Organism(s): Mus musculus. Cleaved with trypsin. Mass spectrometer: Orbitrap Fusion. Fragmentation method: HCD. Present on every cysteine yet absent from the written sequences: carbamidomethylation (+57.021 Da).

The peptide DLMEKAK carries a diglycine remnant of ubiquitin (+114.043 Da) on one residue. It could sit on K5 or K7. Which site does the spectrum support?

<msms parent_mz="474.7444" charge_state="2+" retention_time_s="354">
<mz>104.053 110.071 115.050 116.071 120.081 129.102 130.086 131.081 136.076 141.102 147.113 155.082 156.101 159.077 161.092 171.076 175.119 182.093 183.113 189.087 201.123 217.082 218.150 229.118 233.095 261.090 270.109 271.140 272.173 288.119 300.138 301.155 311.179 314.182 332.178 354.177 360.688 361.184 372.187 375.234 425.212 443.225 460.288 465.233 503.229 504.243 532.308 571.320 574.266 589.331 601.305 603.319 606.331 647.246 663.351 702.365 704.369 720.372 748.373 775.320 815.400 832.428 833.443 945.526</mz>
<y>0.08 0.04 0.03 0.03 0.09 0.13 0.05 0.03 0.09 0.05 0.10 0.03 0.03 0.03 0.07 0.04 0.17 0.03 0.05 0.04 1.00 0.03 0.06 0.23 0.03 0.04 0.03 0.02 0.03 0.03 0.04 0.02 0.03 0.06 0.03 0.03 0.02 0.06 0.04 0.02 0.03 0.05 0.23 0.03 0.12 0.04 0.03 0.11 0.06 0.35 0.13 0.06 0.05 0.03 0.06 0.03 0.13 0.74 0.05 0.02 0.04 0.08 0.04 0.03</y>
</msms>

DLMEK(gg)AK, modified at K5. Agreement with y_1 at 147.113 and y_2 at 218.150 is found for K5 but not for K7.

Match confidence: 99%
Peaks accounted for:
- 104.053: imm M
- 129.102: y_1-H2O
- 130.086: y_1-NH3
- 147.113: y_1
- 201.123: a_2
- 218.150: y_2
- 229.118: b_2
- 233.095: ME-CO internal
- 261.090: ME internal
- 314.182: K(gg)A internal
- 354.177: EK(gg)-H2O internal
- 360.688: y_5²⁺
- 372.187: EK(gg) internal
- 425.212: EK(gg)A-H2O internal
- 443.225: EK(gg)A internal
- 460.288: y_3
- 503.229: MEK(gg) internal
- 571.320: y_4-H2O
- 574.266: MEK(gg)A internal
- 589.331: y_4
- 702.365: y_5-H2O
- 720.372: y_5